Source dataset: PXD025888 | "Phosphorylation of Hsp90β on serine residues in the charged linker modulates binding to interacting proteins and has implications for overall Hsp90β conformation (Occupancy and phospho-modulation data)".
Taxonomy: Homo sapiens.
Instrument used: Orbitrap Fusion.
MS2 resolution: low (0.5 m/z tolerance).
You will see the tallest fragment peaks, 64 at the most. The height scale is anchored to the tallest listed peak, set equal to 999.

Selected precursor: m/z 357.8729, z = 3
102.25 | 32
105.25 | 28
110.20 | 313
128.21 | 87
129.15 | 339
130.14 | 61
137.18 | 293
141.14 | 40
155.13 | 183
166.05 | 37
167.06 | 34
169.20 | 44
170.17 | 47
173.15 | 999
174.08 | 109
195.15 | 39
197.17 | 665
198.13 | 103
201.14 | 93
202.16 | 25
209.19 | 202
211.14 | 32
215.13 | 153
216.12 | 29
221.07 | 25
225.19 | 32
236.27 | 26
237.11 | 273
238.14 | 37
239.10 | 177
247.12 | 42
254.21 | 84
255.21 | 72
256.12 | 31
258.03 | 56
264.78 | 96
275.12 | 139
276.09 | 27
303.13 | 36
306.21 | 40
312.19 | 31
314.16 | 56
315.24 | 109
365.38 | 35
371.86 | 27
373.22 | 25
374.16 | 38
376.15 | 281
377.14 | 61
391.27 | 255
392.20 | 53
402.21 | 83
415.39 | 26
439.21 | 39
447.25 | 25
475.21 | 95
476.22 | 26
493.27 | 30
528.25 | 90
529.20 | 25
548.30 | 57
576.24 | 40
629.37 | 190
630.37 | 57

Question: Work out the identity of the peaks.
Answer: 155.13 y1 +K(+8) | 254.21 y2 +V | 391.27 y3 +H | 528.25 y4 +H | 264.78 y4++ | 629.37 y5 +T | 315.24 y5++ | 371.86 y6++ +I | 137.18 y1-H2O | 373.22 y3-H2O | 312.19 b3-H2O | 215.13 a2 | 110.20 Imm-H | 392.20 y3 iso1 | 529.20 y4 iso1 | 630.37 y5 iso1

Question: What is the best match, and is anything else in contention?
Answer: EISITHHVK(+8) (prob. 99%)

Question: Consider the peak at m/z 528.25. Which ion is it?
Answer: The ion at m/z 528.25 is y4, corresponding to the last 4 residues (HHVK), charge 1+.

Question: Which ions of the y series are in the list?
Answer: y1, y2, y3, y4, y5 and y6.

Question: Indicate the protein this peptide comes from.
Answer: Ribosomal protein S6 kinase alpha-1 (RPS6KA1, Q15418), residues 43 to 51.